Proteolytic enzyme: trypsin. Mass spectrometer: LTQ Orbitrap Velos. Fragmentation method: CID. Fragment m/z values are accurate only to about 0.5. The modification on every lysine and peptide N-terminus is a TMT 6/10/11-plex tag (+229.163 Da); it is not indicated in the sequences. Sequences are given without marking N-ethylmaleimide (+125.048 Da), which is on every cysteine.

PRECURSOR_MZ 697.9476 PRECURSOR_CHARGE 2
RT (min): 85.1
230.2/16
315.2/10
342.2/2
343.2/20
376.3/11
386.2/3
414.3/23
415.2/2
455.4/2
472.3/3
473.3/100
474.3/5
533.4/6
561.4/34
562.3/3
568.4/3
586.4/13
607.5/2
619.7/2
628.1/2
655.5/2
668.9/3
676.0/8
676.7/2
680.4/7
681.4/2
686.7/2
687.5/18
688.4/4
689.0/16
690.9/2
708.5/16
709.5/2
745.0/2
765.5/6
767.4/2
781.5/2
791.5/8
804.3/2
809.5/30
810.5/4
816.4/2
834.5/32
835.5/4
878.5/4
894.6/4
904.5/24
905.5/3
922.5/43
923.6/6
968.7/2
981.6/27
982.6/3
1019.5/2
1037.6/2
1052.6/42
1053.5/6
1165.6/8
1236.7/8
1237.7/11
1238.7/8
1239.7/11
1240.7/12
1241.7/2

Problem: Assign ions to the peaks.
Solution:
376.3: y1
473.3: y2
586.4: y3
687.5: y4
834.5: y5
981.6: y6
1052.6: y7
343.2: b1
414.3: b2
561.4: b3
708.5: b4
809.5: b5
922.5: b6
568.4: y3-H2O
791.5: b5-H2O
904.5: b6-H2O
315.2: a1
386.2: a2
533.4: a3
680.4: a4
894.6: a6
689.0: precursor-H2O++
415.2: b2 isotope
474.3: y2 isotope
562.3: b3 isotope
688.4: y4 isotope
709.5: b4 isotope
810.5: b5 isotope
835.5: y5 isotope
905.5: b6-H2O isotope
923.6: b6 isotope
982.6: y6 isotope
1053.5: y7 isotope

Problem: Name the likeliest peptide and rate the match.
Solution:
#1 IAFFTLPK (prob. 0.99)

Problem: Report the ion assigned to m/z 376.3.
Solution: The ion y1 accounts for m/z 376.3: the last residue (K), charge 1+.

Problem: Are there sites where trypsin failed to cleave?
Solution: None present.

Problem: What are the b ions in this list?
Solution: b1, b2, b3, b4, b5 and b6.